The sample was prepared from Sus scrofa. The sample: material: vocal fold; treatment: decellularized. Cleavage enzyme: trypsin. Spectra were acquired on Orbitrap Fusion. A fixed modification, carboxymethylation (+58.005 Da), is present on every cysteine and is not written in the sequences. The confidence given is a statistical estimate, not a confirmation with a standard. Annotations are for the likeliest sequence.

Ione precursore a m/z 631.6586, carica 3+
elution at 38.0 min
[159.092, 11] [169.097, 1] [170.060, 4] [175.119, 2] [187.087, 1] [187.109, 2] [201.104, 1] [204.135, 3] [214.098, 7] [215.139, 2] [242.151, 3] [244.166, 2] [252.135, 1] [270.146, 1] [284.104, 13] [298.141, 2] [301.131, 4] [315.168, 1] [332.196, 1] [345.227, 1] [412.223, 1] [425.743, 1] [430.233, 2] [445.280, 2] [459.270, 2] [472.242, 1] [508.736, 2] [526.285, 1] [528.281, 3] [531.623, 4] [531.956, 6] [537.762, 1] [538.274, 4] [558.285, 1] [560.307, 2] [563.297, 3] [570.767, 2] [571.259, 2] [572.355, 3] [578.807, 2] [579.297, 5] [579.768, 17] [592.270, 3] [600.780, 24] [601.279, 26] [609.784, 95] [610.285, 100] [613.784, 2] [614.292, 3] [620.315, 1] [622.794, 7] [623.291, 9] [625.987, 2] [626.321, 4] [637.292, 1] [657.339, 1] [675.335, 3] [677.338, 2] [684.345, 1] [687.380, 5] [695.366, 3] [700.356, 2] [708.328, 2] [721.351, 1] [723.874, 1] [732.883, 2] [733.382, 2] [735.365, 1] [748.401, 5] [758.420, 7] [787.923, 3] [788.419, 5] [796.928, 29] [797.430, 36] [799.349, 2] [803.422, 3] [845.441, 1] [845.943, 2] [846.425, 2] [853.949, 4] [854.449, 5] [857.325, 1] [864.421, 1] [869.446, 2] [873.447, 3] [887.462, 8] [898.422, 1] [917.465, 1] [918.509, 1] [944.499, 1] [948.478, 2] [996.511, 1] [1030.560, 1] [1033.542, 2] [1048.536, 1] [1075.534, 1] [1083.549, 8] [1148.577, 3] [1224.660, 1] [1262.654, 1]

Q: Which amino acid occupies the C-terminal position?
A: That is lysine (K).

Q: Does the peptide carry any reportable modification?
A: No modifications to list.

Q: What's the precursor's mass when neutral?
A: Applying (m/z − 1.00728) × 3 yields 1891.954 Da.

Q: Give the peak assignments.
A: y14^2 M+1 = 797.430, y14^2 = 796.928, b2-NH3 = 284.104, W immonium = 159.092, y14^3 M+1 = 531.956, y14-NH3^2 = 788.419, b6 = 748.401, y15^2 M+1 = 854.449, y14^3 = 531.623, b2 = 301.131, p-NH3^3 M+1 = 626.321, y15^2 = 853.949, y6 = 675.335, y2 = 204.135, y14-H2O^2 = 787.923, y4 = 445.280, p-NH3^3 = 625.987, y5 = 560.307, y2-NH3 = 187.109, y15-NH3^2 M+1 = 845.943, y15-NH3^2 = 845.441, y9 = 1030.560, y3 = 332.196, y3-NH3 = 315.168, y8 = 917.465

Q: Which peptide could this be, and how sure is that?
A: WNPPRPDINKDDLQGK (confidence 0.99)